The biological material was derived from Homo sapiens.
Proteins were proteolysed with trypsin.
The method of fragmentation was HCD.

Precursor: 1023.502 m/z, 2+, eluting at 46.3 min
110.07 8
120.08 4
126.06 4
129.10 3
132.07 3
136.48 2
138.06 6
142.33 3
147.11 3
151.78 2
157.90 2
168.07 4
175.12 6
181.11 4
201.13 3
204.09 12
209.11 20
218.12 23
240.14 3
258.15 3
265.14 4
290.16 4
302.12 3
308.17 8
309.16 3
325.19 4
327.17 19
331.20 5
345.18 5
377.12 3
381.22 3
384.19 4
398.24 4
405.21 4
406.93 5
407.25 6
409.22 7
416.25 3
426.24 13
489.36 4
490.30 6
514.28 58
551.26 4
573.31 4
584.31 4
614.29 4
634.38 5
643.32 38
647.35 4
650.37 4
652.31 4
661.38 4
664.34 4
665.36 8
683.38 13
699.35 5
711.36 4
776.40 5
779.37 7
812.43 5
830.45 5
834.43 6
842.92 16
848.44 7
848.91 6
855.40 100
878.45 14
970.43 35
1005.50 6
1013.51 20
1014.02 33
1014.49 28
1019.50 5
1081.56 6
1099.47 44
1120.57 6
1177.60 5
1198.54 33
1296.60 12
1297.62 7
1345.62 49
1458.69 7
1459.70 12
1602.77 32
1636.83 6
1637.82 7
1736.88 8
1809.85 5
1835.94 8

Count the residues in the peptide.
19 residues.

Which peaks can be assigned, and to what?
[(175.12, "y1+ +R"), (514.28, "y4+ +PQN"), (643.32, "y5+ +E"), (855.40, "y7+ +PD"), (970.43, "y8+ +D"), (1099.47, "y9+ +E"), (1198.54, "y10+ +V"), (1345.62, "y11+ +F"), (1458.69, "y12+ +L"), (1602.77, "y14+ +GS"), (258.15, "b3+ +VGT"), (345.18, "b4+ +S"), (240.14, "b3-H2O+"), (327.17, "b4-H2O+"), (426.24, "b5-H2O+"), (683.38, "b8-H2O+"), (830.45, "b9-H2O+"), (129.10, "a2+"), (1014.49, "p-H2O++"), (201.13, "int. SL"), (120.08, "imm(F)"), (1459.70, "y12+ iso1")]

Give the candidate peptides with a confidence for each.
- VGTSVGSLFVEDPDEPQNR, probability 99%